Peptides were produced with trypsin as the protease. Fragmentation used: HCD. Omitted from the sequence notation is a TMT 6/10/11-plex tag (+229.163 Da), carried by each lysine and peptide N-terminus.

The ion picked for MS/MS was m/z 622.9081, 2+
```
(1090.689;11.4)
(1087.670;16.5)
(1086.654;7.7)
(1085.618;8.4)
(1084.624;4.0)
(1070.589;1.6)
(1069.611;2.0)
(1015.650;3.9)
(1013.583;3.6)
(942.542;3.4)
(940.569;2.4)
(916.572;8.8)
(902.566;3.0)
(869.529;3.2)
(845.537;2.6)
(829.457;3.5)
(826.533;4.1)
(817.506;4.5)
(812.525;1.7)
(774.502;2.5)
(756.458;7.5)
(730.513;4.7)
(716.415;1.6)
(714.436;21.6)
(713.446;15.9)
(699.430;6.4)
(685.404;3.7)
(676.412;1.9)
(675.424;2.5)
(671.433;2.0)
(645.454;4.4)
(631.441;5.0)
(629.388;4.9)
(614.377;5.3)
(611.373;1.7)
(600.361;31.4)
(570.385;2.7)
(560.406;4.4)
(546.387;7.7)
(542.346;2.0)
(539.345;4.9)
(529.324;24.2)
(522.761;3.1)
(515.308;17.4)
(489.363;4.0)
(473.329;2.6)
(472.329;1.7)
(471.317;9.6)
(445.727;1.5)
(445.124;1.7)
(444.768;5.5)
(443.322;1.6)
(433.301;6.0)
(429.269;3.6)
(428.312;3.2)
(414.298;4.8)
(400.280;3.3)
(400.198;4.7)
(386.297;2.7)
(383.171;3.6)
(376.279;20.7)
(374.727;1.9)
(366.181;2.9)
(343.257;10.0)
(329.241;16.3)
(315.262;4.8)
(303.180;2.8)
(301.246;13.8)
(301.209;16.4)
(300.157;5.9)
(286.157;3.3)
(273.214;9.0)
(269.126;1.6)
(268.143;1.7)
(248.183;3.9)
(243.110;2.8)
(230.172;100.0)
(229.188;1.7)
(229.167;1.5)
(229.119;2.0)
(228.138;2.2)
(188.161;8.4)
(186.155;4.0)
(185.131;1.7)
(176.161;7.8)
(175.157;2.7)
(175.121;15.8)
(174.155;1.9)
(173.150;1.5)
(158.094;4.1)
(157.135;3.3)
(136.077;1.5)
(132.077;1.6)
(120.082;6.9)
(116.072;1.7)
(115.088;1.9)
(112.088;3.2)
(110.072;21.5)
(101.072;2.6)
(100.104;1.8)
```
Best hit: VADVAALK
ID confidence: firm
Modified residues: only the fixed ones
Formula: C51[13C]8H103N11[15N]2O15
Precursor error: +8.9 ppm
Explained intensity: 33%
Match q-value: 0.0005
Precursor neutral mass: 1243.802 Da
Residues the ladder does not order: none
Assigned peaks:
230.172,tag ion
301.246,a_1
329.241,b_1
376.279,y_1
400.280,b_2
472.329,y_2-NH3
489.363,y_2
515.308,b_3
560.406,y_3
614.377,b_4
631.441,y_4
685.404,b_5
730.513,y_5
756.458,b_6
845.537,y_6
869.529,b_7
916.572,y_7